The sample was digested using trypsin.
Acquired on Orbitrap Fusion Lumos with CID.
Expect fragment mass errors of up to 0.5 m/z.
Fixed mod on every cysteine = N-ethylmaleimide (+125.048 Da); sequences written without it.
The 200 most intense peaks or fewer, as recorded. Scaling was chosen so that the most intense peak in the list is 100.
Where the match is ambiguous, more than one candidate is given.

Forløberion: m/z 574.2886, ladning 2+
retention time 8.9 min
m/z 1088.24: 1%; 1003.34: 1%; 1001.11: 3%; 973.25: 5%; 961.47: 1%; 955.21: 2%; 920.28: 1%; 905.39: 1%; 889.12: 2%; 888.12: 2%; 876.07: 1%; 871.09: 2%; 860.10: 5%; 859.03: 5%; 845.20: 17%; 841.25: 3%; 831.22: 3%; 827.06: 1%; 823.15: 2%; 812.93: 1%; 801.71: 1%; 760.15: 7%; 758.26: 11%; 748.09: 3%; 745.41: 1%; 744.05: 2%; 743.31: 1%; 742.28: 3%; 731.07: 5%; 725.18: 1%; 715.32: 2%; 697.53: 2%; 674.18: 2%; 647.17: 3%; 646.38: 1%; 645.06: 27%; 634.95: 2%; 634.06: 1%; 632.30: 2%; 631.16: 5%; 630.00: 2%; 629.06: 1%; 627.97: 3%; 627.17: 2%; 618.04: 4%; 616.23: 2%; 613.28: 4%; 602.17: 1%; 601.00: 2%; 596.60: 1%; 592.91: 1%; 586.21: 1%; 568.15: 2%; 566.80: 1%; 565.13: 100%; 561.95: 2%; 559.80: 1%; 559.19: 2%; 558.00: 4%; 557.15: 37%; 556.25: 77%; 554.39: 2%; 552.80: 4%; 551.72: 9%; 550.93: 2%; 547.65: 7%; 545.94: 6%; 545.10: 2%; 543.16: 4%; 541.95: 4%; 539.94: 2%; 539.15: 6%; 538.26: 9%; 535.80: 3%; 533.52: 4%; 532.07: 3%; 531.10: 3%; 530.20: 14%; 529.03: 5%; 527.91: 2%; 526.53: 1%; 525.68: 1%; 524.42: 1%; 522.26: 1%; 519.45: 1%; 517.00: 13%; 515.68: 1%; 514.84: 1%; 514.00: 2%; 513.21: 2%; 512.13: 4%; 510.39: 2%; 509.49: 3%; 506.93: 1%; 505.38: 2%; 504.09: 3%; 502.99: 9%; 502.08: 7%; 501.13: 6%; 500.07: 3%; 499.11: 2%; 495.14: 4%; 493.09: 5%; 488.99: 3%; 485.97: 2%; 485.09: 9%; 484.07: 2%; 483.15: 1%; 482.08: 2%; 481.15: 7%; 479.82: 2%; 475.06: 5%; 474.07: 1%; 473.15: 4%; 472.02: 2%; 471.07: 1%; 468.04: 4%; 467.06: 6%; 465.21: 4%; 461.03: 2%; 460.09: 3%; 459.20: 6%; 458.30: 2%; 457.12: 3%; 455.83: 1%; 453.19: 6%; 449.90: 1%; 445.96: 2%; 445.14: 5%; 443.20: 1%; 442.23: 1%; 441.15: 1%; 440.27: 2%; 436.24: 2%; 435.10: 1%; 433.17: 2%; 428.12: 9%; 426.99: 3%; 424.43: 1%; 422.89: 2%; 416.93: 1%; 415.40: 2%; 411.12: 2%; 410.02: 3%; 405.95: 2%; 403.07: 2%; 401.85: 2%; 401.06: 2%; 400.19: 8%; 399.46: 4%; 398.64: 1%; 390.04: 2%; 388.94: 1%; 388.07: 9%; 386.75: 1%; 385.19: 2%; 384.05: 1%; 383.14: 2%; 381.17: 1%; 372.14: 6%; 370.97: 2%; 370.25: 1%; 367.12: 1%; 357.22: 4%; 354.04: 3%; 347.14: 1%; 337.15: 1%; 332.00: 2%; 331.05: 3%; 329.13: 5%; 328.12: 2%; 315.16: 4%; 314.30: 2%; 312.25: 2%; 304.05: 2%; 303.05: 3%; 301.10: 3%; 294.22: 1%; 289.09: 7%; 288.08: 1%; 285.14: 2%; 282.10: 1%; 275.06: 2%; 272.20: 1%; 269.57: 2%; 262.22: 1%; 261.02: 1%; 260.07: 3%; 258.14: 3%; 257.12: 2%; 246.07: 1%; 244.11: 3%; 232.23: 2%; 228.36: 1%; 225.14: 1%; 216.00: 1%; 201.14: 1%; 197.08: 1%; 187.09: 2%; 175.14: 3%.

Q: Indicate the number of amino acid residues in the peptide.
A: Its length is 11 residues.

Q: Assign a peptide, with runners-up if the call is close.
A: GSGTSIQEVNR
ID confidence: near certain

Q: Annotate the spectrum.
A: y2 289.09, y3 388.07, y4 517.00, y5 645.06, y6 758.26, y7 845.20, b4 303.05, b5 390.04, b6 502.99, b7 631.16, b8 760.15, b10 973.25, y4-NH3 500.07, b6-H2O 485.09, b9-H2O 841.25, b10-H2O 955.21, precursor-H2O(2+) 565.13, y3 M+1 388.94, b6-H2O M+1 485.97, b6 M+1 504.09, b7 M+1 632.30

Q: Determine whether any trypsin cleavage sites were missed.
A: None were missed.